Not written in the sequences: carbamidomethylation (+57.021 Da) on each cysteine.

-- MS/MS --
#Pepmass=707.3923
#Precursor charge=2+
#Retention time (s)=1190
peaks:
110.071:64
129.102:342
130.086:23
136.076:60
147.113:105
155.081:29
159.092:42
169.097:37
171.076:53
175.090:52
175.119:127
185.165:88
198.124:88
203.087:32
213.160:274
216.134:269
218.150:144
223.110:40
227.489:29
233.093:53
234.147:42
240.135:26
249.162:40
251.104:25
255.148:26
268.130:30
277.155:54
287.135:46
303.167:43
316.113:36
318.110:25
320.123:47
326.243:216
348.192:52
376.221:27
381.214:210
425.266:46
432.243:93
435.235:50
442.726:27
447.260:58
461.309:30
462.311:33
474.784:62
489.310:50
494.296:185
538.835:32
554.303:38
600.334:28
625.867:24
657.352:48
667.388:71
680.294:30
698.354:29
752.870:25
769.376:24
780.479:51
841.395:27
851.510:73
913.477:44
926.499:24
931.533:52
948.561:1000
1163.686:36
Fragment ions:
mz,ion
175.119,y_1
425.266,y_3
554.303,y_4
667.388,y_5
780.479,y_6
851.510,y_7
948.561,y_8
474.784,y_8 2+
538.835,y_9 2+
1163.686,y_10
625.867,y_11 2+
251.104,b_2
931.533,y_8-NH3
233.093,b_2-H2O
320.123,b_3-H2O
223.110,a_2
303.167,int. SSK
110.071,Imm-H
136.076,Imm-Y
Suggested sequence: YSSKPAIIEHLR
Confidence: confident
Close rivals: nothing close
Modifications: none
Molecular formula: C64H104N18O18
Mass error: -5.3 ppm
Cleavages seen: 10 of 11
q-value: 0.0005
Protein match: Collagen alpha-5(VI) chain (COL6A5, A0A3Q1LXW3)
Residues: 868-879
Organism: Bos taurus
Neutral mass: 1412.770 Da
Stretches of unproven order: H10-L11

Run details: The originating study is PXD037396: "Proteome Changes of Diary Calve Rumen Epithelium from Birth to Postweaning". The sample under study is from Bos taurus. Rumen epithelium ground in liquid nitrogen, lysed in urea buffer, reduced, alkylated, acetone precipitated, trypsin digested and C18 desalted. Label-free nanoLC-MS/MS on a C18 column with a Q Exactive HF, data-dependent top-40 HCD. Sample details: strain: Holstein; material: rumen epithelium. Protease used: trypsin. Fragmentation: HCD; instrument: Q Exactive HF.